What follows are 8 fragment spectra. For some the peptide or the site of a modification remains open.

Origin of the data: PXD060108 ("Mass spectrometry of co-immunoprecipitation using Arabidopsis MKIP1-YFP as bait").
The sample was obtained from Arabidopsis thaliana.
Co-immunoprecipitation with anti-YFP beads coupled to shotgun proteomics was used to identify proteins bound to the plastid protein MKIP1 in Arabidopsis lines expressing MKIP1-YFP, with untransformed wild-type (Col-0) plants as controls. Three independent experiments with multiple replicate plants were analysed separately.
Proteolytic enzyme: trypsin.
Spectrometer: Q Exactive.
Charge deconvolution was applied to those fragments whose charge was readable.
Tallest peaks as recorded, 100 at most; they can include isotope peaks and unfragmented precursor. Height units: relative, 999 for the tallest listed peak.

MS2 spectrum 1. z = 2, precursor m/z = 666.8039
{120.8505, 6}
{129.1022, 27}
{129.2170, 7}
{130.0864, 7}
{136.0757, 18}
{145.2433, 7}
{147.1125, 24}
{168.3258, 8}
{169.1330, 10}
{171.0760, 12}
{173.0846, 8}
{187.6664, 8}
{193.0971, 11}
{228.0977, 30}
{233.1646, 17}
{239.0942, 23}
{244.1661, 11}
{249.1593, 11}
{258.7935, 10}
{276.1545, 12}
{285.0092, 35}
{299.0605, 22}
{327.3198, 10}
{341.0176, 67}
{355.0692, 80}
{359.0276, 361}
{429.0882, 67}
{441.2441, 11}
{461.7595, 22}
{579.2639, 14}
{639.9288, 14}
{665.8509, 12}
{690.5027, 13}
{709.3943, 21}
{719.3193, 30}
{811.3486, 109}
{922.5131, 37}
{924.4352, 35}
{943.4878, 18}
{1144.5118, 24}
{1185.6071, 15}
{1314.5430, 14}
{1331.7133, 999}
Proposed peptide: STGYLTMEESSK, probability 0.90
PTMs: none; Matched intensity: 13%
Matched peaks: 147.11 [y1], 579.26 [y5], 811.35 [y7], 924.44 [y8], 1144.51 [y10], 129.10 [y1-H2O], 130.09 [y1-NH3], 171.08 [b2-H2O], 228.10 [b3-H2O], 136.08 [imm Y]

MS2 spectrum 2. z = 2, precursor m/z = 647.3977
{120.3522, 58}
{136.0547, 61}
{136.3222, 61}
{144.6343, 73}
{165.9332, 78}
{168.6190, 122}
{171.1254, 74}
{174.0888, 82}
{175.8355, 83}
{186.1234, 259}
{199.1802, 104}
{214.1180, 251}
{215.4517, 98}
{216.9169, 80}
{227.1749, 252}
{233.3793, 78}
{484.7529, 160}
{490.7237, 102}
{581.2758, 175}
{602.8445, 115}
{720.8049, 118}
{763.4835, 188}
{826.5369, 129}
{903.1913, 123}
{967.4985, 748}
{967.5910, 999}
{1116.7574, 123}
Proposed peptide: NVLPNIIVNGIK, probability 0.60
Matched peaks: 967.59 [y9], 214.12 [b2], 186.12 [a2]

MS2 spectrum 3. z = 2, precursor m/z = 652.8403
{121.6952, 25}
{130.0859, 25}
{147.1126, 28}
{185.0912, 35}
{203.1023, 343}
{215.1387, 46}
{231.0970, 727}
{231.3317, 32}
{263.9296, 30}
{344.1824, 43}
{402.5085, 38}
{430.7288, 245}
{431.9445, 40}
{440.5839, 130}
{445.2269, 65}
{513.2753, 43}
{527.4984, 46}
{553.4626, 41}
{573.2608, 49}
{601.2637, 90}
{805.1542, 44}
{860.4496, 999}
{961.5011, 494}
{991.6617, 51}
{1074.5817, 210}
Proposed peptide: TEITPSTWEIK, probability 0.90
PTMs: none; Matched intensity: 85%
Matched peaks: 147.11 [y1], 860.45 [y7], 430.73 [y7(2+)], 961.50 [y8], 1074.58 [y9], 231.10 [b2], 344.18 [b3], 445.23 [b4], 130.09 [y1-NH3], 203.10 [a2], 185.09 [int PS], 215.14 [int IT], 601.26 [int PSTWE]

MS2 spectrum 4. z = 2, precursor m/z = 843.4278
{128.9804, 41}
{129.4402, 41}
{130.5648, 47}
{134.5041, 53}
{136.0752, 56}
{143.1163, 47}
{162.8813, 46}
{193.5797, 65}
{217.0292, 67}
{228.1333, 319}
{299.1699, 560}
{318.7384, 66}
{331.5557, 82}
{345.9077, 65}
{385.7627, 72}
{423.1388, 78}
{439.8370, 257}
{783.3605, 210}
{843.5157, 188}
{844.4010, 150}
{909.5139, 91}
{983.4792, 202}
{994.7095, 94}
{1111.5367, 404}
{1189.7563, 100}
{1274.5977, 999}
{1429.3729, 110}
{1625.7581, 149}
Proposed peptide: LNALYQSLSEQYTR, probability 0.90
PTMs: none; Matched intensity: 59%
Matched peaks: 783.36 [y6], 983.48 [y8], 1111.54 [y9], 1274.60 [y10], 228.13 [b2], 299.17 [b3], 136.08 [imm Y]

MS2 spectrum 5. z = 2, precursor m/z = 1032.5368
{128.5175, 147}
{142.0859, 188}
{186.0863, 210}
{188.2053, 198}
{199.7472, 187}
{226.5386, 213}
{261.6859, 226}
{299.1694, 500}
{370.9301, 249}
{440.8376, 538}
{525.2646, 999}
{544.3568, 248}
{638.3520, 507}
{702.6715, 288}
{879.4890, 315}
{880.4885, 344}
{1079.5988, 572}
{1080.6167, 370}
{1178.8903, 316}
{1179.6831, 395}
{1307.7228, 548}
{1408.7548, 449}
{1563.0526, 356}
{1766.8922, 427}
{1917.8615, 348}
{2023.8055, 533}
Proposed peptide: NAIDNQTEVTVQLINYTK, probability 0.90
PTMs: none; Matched intensity: 46%
Matched peaks: 525.26 [y4], 638.35 [y5], 879.49 [y7], 1079.60 [y9], 1307.72 [y11], 1408.75 [y12], 186.09 [b2], 299.17 [b3], 880.49 [y7+i]

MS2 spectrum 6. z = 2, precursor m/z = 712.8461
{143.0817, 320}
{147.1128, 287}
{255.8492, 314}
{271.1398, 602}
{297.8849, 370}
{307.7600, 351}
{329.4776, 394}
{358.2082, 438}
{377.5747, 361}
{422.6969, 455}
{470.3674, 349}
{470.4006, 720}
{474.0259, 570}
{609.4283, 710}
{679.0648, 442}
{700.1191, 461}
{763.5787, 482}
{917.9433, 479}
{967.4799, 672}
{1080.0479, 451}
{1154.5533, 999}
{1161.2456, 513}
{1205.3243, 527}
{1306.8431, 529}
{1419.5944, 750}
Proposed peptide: AAQSTTTNSTTDVK, probability 0.60
Matched peaks: 147.11 [y1], 1154.55 [y11], 143.08 [b2], 271.14 [b3]

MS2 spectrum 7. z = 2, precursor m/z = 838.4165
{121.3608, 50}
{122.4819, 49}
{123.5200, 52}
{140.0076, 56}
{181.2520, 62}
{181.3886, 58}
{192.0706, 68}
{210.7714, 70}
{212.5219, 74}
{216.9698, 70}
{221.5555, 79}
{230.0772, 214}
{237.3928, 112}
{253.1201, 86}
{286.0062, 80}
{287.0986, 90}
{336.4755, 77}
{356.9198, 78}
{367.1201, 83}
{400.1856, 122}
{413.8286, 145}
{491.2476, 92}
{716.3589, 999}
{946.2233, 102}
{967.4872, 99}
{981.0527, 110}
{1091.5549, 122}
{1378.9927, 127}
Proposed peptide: NDGLSVFNIPQSEQK, probability 0.90
PTMs: none; Matched intensity: 44%
Matched peaks: 491.25 [y4], 716.36 [y6], 230.08 [b2], 287.10 [b3], 400.19 [b4]

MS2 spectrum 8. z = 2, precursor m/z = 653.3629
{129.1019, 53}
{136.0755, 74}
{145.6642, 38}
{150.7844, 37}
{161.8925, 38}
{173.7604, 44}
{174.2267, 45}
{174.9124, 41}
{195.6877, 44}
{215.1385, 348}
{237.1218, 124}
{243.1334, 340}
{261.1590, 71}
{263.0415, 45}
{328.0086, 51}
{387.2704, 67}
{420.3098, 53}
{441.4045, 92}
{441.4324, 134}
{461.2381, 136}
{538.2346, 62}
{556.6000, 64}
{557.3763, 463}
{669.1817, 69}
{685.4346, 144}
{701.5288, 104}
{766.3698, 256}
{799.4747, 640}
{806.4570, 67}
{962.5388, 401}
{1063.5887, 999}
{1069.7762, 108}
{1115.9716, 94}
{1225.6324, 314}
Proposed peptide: IETYNQGLVIR, probability 0.99
PTMs: none; Matched intensity: 61%
Matched peaks: 387.27 [y3], 557.38 [y5], 685.43 [y6], 799.47 [y7], 962.54 [y8], 1063.59 [y9], 243.13 [b2], 215.14 [a2], 136.08 [imm Y]